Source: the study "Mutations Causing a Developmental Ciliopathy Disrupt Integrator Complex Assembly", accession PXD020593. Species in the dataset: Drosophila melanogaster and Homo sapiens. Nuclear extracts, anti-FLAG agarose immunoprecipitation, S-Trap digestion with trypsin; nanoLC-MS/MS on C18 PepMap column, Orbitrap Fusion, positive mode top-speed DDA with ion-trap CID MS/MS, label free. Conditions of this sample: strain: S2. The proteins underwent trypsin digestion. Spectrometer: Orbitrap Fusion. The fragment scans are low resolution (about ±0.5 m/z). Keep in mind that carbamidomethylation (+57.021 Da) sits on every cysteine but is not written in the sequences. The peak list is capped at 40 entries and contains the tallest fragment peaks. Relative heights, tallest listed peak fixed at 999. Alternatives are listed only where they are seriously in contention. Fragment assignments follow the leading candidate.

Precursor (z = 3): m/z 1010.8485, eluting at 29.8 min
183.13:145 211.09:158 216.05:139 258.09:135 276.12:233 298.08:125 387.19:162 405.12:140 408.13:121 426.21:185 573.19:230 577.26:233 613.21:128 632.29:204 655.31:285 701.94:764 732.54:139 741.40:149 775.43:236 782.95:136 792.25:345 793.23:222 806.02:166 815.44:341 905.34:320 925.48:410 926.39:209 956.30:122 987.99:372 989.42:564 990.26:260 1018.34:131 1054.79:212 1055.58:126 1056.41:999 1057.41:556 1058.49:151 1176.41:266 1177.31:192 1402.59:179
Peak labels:
m/z 276.12: y2+ +EK
m/z 405.12: y3+ +E
m/z 632.29: y5+ +NL
m/z 792.25: y6+ +C
m/z 905.34: y7+ +I
m/z 1018.34: y8+ +I
m/z 1176.41: y10+ +GT
m/z 1402.59: y12+ +PE
m/z 701.94: y12++
m/z 775.43: y13++ +M(ox)
m/z 987.99: y17++
m/z 655.31: b6+
m/z 925.48: b9+ +GNV
m/z 1056.41: b10+ +M
m/z 577.26: b11++ +P
m/z 741.40: b14++ +LSQ
m/z 956.30: b18++
m/z 258.09: y2-H2O+
m/z 387.19: y3-H2O+
m/z 183.13: b2-NH3+
m/z 732.54: b14-H2O++
m/z 806.02: b15-H2O++
m/z 793.23: y6+ M+1
m/z 926.39: b9+ M+1
m/z 1057.41: b10+ M+1
m/z 1177.31: y10+ M+1
Sequence: KATLQIGNVMPLSQM(ox)PEGTIICNLEEK, 99%
Calculated mass: 3029.5236 Da
Precursor error: +0.0 ppm
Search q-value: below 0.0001
Observed mass: 3029.524 Da
Order not fixed by the main ion series: K1-I6, G7-V9, L12-Q14, P16-E17, N23-L24, E26-K27